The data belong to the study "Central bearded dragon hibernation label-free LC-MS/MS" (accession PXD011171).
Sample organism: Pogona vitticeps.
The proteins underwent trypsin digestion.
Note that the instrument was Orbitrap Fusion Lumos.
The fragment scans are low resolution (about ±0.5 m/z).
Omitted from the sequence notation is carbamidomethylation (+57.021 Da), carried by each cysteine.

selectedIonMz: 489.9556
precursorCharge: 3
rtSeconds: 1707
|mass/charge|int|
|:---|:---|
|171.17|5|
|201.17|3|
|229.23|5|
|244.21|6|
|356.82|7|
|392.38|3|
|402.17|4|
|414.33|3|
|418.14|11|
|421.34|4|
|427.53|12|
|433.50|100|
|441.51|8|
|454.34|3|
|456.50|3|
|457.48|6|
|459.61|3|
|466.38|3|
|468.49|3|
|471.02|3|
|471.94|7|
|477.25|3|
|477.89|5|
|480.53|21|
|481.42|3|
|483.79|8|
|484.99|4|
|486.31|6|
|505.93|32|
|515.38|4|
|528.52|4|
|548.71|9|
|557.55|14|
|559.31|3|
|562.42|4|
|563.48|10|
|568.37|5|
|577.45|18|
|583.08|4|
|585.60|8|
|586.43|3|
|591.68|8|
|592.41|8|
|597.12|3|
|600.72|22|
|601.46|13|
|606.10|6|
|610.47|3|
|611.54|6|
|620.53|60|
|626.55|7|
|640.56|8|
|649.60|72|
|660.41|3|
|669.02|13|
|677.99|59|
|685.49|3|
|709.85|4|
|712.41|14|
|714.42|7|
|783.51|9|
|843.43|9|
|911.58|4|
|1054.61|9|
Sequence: AVPSTTKAPTKAAPK
Match probability: 99%
Modifications: none
Calculated monoisotopic mass: 1466.8457 Da
Cleavages seen: 10 of 14
Species: Pogona vitticeps
Observed mass: 1466.845 Da
Peak labels: 244.21 [y2] | 712.41 [y7] | 356.82 [y7²⁺] | 783.51 [y8] | 392.38 [y8²⁺] | 911.58 [y9] | 557.55 [y11²⁺] | 600.72 [y12²⁺] | 649.60 [y13²⁺] | 433.50 [y13³⁺] | 171.17 [b2] | 685.49 [b7] | 427.53 [b9²⁺] | 477.89 [b10²⁺] | 577.45 [b12²⁺] | 418.14 [b9-H2O²⁺] | 548.71 [y11-H2O²⁺ or y11-NH3²⁺]